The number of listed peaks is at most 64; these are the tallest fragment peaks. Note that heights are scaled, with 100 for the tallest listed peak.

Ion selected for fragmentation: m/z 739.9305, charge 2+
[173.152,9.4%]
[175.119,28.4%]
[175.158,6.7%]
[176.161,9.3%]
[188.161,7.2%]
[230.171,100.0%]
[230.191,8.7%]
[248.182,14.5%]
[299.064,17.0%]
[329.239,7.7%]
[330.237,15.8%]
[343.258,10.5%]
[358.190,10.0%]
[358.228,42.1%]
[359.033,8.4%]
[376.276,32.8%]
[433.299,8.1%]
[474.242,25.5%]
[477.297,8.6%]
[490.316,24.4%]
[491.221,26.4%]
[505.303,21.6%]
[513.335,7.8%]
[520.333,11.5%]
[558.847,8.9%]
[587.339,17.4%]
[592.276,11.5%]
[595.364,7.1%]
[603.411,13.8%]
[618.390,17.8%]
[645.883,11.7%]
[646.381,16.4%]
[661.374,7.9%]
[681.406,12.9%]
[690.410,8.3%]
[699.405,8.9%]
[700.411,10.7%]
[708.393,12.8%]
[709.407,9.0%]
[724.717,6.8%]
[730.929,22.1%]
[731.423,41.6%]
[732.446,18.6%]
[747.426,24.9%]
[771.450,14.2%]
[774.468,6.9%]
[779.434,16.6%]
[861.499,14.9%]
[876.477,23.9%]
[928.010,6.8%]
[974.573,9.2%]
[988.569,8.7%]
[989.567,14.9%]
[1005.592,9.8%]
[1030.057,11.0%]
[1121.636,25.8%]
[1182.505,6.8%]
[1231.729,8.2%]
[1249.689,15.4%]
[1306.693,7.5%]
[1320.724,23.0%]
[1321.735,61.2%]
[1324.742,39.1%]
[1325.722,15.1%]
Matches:
1. (tmt)-QFLEEINK(tmt), very strong
Modifications: a TMT 6/10/11-plex tag on the N-terminus and a TMT 6/10/11-plex tag on K8; Calculated mass: 1477.8546 Da; Matched intensity: 43%; Bond coverage: 7 of 7; Source protein: Tyrosine-protein phosphatase non-receptor type 9 (Ptpn9, O35239); Position in protein: 25-32; Organism: Mus musculus; Measured neutral mass: 1477.846 Da
Marked peaks: 230.171: intact tag, 330.237: a1, 358.228: b1, 376.276: y1, 477.297: a2, 490.316: y2, 505.303: b2, 603.411: y3, 618.390: b3, 730.929: p-H2O^2, 731.423: p-NH3^2, 732.446: y4, 747.426: b4, 861.499: y5, 876.477: b5, 974.573: y6, 989.567: b6, 1121.636: y7
Probably mixed in: (tmt)-EDILAGMSGK(tmt), 2+, precursor 739.91. Ions: 433.299: y2, 474.242: b2, 520.333: y3, 700.411: b4, 708.393: y5, 771.450: b5, 779.434: y6

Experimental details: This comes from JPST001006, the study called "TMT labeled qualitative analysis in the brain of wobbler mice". The specimen is from Mus musculus. Conditions of this sample: material: brain; tmt mix: wobbler and wild type; fraction: 12. For digestion, trypsin was used. Measurements were performed with Q Exactive as the instrument.